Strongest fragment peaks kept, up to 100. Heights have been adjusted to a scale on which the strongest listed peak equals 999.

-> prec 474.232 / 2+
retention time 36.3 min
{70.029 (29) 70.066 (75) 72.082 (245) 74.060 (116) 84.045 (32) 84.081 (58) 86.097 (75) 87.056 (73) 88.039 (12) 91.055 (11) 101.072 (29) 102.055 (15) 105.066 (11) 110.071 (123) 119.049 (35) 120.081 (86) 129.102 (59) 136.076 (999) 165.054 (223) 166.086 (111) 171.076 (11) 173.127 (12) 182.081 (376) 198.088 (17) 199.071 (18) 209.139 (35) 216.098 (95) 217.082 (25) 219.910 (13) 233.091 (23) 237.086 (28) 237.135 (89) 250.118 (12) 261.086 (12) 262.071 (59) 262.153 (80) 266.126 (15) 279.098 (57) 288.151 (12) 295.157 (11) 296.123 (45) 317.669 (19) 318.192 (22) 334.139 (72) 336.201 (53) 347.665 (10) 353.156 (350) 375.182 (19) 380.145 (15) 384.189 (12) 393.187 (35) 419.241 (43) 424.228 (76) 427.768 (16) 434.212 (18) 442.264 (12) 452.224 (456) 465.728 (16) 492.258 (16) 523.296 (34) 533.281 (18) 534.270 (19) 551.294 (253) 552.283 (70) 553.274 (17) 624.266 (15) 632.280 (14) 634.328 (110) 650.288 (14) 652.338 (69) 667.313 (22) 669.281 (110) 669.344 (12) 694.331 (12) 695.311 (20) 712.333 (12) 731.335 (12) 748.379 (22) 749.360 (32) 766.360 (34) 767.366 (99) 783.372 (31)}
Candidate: SQHVVTNY
Reliability: high, 99%
Not ruled out: none found
Modifications: none
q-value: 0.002
Source protein: StAR-related lipid transfer protein 9 (STARD9, Q9P2P6)
Neutral mass: 946.449 Da
Order not fixed by the main ion series: S1-Q2
Assignments:
72.082	imm V
74.060	imm T
84.045	imm Q-NH3
87.056	imm N
101.072	imm Q
110.071	imm H
136.076	imm Y
182.081	y1+
198.088	b2-H2O+
199.071	b2-NH3+
209.139	int HV-CO
216.098	b2+
237.135	int HV
266.126	int QH
279.098	y2-NH3+
296.123	y2+
317.669	b6-H2O++
336.201	int HVV
353.156	b3+
375.182	b7-NH3++
380.145	y3-NH3+
424.228	a4+
434.212	b4-H2O+
452.224	b4+
523.296	a5+
533.281	b5-H2O+
534.270	b5-NH3+
551.294	b5+
634.328	b6-H2O+
652.338	b6+
748.379	b7-H2O+
749.360	b7-NH3+

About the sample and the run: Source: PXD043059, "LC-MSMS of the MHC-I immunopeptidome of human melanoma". In terms of species, the sample is from Homo sapiens. The sample: extract: MHC class I immunoprecipitated peptides. No protease digestion was performed before the peptides were measured. Run on orbitrap.